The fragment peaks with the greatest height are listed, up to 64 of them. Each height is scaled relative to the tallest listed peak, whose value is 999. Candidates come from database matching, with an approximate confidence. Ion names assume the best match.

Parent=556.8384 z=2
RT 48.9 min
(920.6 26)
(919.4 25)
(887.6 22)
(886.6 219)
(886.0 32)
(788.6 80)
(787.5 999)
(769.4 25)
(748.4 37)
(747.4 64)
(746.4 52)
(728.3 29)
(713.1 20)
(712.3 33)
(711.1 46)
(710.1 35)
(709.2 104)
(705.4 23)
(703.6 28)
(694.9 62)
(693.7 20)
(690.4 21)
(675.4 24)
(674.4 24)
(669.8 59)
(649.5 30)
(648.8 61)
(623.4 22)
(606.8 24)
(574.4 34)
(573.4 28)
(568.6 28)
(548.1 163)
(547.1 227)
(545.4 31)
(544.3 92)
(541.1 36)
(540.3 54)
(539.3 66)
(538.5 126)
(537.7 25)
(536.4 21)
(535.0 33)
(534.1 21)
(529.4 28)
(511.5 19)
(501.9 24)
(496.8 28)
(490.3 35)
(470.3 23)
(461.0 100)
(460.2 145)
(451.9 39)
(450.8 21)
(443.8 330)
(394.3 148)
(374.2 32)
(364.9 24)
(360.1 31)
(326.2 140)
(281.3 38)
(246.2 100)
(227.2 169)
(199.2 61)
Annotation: 490.3 [y4] | 690.4 [y6] | 787.5 [y7] | 394.3 [y7^2+] | 886.6 [y8] | 443.8 [y8^2+] | 227.2 [b2] | 326.2 [b3] | 623.4 [b6] | 769.4 [y7-H2O] | 920.6 [b9-H2O] | 199.2 [a2] | 788.6 [y7 isotope] | 887.6 [y8 isotope]
Sequences that fit:
* LIVPTVDTVR, 0.30
* ILVPTVDTVR, 0.30
* IIVPTVDTVR, 0.30
Precursor neutral mass: 1111.662 Da

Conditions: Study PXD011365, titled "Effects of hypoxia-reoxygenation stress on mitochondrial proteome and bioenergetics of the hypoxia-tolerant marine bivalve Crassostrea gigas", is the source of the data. The biological source of the sample is Magallana gigas. Experimental condition: material: gill mitochondria. Protease used: trypsin. MS2 fragmentation method: CID. The fragment scans are low resolution (about ±0.5 m/z).